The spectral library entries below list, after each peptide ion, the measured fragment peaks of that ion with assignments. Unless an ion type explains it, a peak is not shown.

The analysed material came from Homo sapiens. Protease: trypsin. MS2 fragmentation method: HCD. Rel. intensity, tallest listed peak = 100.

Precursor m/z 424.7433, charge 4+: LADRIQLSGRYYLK
101.071 3 [immonium Q]
129.102 49 [y1-H2O]
130.086 39 [y1-NH3]
136.075 17 [immonium Y]
147.112 44 [y1]
157.133 17 [a2]
185.128 6 [b2]
260.196 5 [y2]
443.742 4 [y7^2]
456.254 4 [b4]
466.273 10 [y11^3]
504.614 27 [y12^3]
513.276 4 [internal DRIQ]
528.294 100 [y13^3]
555.306 4 [y9-H2O^2]
718.884 32 [b12^2]
799.438 4 [y6]
886.474 9 [y7]
Match confidence: 99%

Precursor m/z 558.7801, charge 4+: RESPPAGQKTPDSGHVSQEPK
101.071 12 [immonium Q]
102.055 9 [immonium E]
110.071 68 [immonium H]
129.102 100 [y1-H2O]
130.086 11 [y1-NH3]
147.112 24 [y1]
216.098 11 [internal SQ]
226.154 17 [y2-H2O]
235.621 14 [b4^2]
244.165 92 [y2]
284.147 12 [b5^2]
300.120 9 [internal PDS]
373.181 26 [b3]
412.716 22 [y7^2]
470.239 10 [b4]
484.742 27 [y9^2]
515.917 23 [b15^3]
517.773 9 [b10-H2O^2]
526.777 32 [b10^2]
554.524 17 [precursor-NH3^4]
554.778 13 [precursor-NH3^4 iso1]
588.298 41 [y5]
590.783 41 [y11^2]
610.329 12 [a6]
620.642 9 [b18^3]
632.818 23 [b12^2]
638.325 29 [b6]
641.308 19 [y12^2]
663.652 18 [b19^3]
687.368 38 [y6]
695.344 29 [b7]
704.844 19 [b14^2]
705.349 20 [y13^2]
773.377 12 [b15^2]
823.404 42 [b8]
Match confidence: 99%

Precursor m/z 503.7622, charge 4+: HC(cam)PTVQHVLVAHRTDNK
101.071 12 [immonium Q]
110.071 100 [immonium H]
129.102 31 [y1-H2O]
130.086 19 [y1-NH3]
147.113 23 [y1]
185.165 9 [internal VL-CO]
209.139 9 [internal HV-CO]
213.160 8 [internal VL]
237.135 8 [internal HV]
244.128 6 [y2-NH3]
261.155 31 [y2]
298.096 44 [b2]
430.573 9 [y11^3]
430.693 23 [b7^2]
470.751 7 [y8^2]
480.231 12 [b8^2]
496.196 8 [b4]
499.507 8 [precursor-NH3^4]
499.756 7 [precursor-NH3^4 iso1]
527.292 18 [y9^2]
572.316 14 [y15^3]
576.828 13 [y10^2]
584.631 10 [b15^3]
595.263 11 [b5]
645.356 13 [y11^2]
723.323 23 [b6]
770.386 6 [y6]
841.425 10 [y7]
940.499 8 [y8]
1053.577 10 [y9]
Match confidence: 99%

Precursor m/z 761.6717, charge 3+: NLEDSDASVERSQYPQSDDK
101.071 8 [immonium Q]
102.055 5 [immonium E]
129.102 19 [y1-H2O]
130.086 6 [y1-NH3]
136.075 5 [immonium Y]
147.113 20 [y1]
200.139 100 [a2]
228.134 33 [b2]
262.140 17 [y2]
357.176 10 [b3]
428.178 5 [internal PQSD]
464.200 11 [y4]
689.308 25 [y6]
769.851 10 [y13^2]
805.375 24 [y14^2]
897.398 5 [y16-H2O^2]
906.408 32 [y16^2]
955.409 12 [y17-NH3^2]
963.919 43 [y17^2]
1019.423 20 [y18-H2O^2]
1028.437 73 [y18^2]
Match confidence: 99%

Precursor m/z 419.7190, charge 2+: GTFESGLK
102.055 1 [immonium E]
120.081 79 [immonium F]
129.102 15 [y1-H2O]
130.086 12 [y1-NH3]
131.081 52 [a2]
141.065 8 [b2-H2O]
147.113 21 [y1]
159.076 30 [b2]
221.128 12 [internal TF-CO]
231.113 2 [internal TF-H2O]
242.185 2 [y2-H2O]
249.123 13 [internal TF]
256.093 1 [internal ESG-H2O]
258.145 2 [y5-H2O^2]
260.197 5 [y2]
274.103 3 [internal ESG]
277.118 12 [internal FE]
288.134 9 [b3-H2O]
317.218 13 [y3]
331.678 3 [y6-H2O^2]
340.683 12 [y6^2]
386.241 2 [y4-H2O]
387.189 2 [internal ESGL]
391.207 2 [y7^2]
404.250 57 [y4]
410.712 16 [precursor-H2O^2]
515.282 14 [y5-H2O]
533.292 55 [y5]
561.229 2 [b6-H2O]
662.349 4 [y6-H2O]
674.318 1 [b7-H2O]
680.361 100 [y6]
Match confidence: 99%

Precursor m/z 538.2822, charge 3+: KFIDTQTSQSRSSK
101.071 12 [immonium Q]
101.108 5 [a1]
120.081 11 [immonium F]
129.102 100 [y1-H2O]
130.086 10 [y1-NH3]
147.113 14 [y1]
189.088 4 [internal TS]
217.082 4 [internal DT]
229.119 4 [internal ID]
233.165 17 [internal FI-CO]
259.143 8 [b2-NH3]
261.160 5 [internal FI]
276.172 5 [b2]
389.253 7 [b3]
390.206 4 [y7^2]
496.248 6 [y9-NH3^2]
504.280 7 [b4]
532.275 5 [precursor-H2O^3]
532.604 33 [precursor-NH3^3]
546.273 7 [y10-H2O^2]
555.280 21 [y10^2]
564.313 14 [y5]
603.793 5 [y11-H2O^2]
604.286 5 [y11-NH3^2]
605.329 7 [b5]
612.794 24 [y11^2]
660.333 6 [y12-H2O^2]
660.825 6 [y12-NH3^2]
669.336 38 [y12^2]
674.358 4 [y6-H2O]
675.347 5 [y6-NH3]
692.371 16 [y6]
725.352 5 [b13-NH3^2]
733.389 7 [b6]
733.860 12 [b13^2]
734.359 13 [y13-NH3^2]
742.869 42 [y13^2]
779.400 27 [y7]
862.441 4 [y8-H2O]
880.446 27 [y8]
1008.503 5 [y9]
1224.586 8 [y11]
Match confidence: 99%